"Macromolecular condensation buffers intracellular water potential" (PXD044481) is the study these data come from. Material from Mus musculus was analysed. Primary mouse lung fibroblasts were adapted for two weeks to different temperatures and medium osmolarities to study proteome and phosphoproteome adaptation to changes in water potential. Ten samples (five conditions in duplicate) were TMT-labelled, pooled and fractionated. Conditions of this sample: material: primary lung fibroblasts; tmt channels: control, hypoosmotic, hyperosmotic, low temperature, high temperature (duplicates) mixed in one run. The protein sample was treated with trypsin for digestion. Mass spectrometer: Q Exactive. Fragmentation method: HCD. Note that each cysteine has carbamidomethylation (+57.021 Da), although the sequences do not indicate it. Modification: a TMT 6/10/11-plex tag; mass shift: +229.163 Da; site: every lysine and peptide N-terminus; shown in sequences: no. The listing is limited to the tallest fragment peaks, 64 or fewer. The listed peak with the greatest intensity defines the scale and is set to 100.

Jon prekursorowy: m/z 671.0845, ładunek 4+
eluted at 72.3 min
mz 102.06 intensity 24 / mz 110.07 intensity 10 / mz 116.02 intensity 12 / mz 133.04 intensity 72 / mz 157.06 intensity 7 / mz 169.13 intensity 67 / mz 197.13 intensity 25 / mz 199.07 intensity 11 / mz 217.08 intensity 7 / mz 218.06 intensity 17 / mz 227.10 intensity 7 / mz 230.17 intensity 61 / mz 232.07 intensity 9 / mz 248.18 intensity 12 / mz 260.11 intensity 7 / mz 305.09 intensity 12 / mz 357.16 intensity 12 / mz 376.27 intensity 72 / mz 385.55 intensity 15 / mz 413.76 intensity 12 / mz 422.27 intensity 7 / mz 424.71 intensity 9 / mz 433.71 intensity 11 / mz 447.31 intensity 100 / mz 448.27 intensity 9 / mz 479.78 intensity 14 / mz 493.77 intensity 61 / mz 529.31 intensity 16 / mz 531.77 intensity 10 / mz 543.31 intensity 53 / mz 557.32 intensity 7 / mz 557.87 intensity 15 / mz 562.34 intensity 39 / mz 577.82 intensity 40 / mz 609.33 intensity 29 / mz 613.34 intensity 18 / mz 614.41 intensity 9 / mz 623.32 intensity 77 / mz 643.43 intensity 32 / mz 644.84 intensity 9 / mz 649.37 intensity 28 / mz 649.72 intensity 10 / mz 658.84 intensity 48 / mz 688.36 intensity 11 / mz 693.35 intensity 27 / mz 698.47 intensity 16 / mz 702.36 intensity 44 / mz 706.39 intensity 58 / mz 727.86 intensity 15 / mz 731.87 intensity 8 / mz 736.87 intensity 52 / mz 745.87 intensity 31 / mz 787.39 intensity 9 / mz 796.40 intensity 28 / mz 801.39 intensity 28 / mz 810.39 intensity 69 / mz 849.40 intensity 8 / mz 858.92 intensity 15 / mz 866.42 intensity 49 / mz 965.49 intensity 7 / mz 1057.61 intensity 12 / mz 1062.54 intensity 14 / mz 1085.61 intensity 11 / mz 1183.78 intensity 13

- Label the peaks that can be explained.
  y1 +K (376.27) | y2 +A (447.31) | y3 +D (562.34) | y4 +S (649.37) | y5 +G (706.39) | y6 +C (866.42) | y6^2 (433.71) | y7 +V (965.49) | y8 +P (1062.54) | y8^2 (531.77) | b6^2 (413.76) | b7^2 +C (493.77) | b8 +V (1085.61) | b8^2 (543.31) | b9^2 +C (623.32) | b10^2 +A (658.84) | b11^2 +S (702.36) | b12^2 +S (745.87) | b13^2 +E (810.39) | b14^2 +P (858.92) | y6-17 (849.40) | y6-18^2 (424.71) | b11-18^2 (693.35) | b12-18^2 (736.87) | b13-18^2 (801.39) | a8 (1057.61) | internal-PV-28 (169.13) | internal-PV (197.13) | internal-SE-18 (199.07) | internal-SE (217.08) | internal-CG (218.06) | internal-EP (227.10) | internal-CA (232.07) | internal-CV (260.11) | internal-CGS (305.09) | internal-PVC (357.16) | immonium E (102.06) | immonium C(cam) (133.04) | intact tag (230.17)

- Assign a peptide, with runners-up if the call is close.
  RAQAGLCVCASSEPVCGSDAK
How sure: near certain

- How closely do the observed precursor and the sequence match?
  Error -1.8 ppm vs. calculated m/z 671.0857.